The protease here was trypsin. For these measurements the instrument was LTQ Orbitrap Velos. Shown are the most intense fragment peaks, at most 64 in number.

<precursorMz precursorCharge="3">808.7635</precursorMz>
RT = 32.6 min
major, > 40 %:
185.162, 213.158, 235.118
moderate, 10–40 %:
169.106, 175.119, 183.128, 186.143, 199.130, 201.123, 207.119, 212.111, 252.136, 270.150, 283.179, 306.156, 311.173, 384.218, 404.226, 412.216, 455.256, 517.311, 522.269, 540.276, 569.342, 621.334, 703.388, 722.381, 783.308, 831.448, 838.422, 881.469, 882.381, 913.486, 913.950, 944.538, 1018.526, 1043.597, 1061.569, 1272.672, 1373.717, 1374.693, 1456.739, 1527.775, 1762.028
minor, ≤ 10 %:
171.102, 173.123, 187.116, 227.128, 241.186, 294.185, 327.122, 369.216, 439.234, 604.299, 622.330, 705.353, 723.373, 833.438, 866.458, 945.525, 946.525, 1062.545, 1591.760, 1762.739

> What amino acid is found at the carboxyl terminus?
Arginine, R.

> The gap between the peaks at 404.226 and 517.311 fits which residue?
A difference of 113.085 is observed; it matches leucine or isoleucine (L/I), residue mass 113.084.

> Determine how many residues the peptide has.
Residue count: 22.

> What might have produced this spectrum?
VLVTSVPHAM(ox)TGGDVLQWITQR
Conf.: 0.99

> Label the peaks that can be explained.
| m/z | ion |
|---|---|
| 175.119 | y1 |
| 185.162 | a2 |
| 213.158 | b2 |
| 306.156 | PHA internal |
| 404.226 | y3 |
| 517.311 | y4 |
| 703.388 | y5 |
| 831.448 | y6 |
| 944.538 | y7 |
| 1043.597 | y8 |
| 1061.569 | b20²⁺ |
| 1272.672 | y11 |
| 1373.717 | y12 |